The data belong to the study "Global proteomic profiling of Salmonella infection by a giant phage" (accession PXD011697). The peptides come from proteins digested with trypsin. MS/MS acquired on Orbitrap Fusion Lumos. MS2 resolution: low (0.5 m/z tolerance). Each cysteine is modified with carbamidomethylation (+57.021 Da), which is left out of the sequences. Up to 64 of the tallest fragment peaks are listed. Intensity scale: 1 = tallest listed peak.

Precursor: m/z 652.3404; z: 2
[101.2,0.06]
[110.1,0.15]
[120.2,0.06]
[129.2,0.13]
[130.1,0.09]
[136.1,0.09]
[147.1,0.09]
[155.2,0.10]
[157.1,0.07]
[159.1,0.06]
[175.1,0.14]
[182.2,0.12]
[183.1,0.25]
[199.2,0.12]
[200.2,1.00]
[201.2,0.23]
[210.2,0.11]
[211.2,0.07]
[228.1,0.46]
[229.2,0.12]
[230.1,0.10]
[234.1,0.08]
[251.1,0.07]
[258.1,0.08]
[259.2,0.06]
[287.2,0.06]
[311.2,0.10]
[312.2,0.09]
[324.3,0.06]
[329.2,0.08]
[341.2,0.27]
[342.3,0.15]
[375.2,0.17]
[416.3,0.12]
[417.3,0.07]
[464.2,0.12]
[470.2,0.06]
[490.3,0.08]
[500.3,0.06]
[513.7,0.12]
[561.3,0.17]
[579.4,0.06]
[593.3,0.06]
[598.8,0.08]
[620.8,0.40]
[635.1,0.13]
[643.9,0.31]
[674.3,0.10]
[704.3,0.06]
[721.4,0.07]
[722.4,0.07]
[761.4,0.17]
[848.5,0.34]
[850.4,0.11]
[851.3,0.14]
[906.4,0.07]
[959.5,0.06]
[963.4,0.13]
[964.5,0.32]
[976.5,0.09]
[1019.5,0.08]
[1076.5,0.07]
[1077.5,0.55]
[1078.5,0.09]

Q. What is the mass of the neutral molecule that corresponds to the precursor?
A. From (m/z − 1.00728) × 2 we get 1302.666 Da.

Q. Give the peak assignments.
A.
| m/z | ion |
|---|---|
| 147.1 | y1 +K |
| 234.1 | y2 +S |
| 464.2 | y4 +TE |
| 593.3 | y5 +E |
| 721.4 | y6 +Q |
| 850.4 | y7 +E |
| 963.4 | y8 +I |
| 1076.5 | y9 +I |
| 228.1 | b2 +NL |
| 341.2 | b3 +I |
| 129.2 | y1-H2O |
| 704.3 | y6-NH3 |
| 210.2 | b2-H2O |
| 324.3 | b3-NH3 |
| 200.2 | a2 |

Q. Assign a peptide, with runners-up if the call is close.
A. NLIIEQETESK (0.99)

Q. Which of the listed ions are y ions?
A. y1, y2, y4, y5, y6, y7, y8 and y9.

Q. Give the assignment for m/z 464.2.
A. m/z 464.2: y4, the last 4 residues (TESK), charge 1+.

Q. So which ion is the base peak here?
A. m/z: 200.2 | Ion: a2 | Description: the first 2 residues (NL), charge 1+, minus CO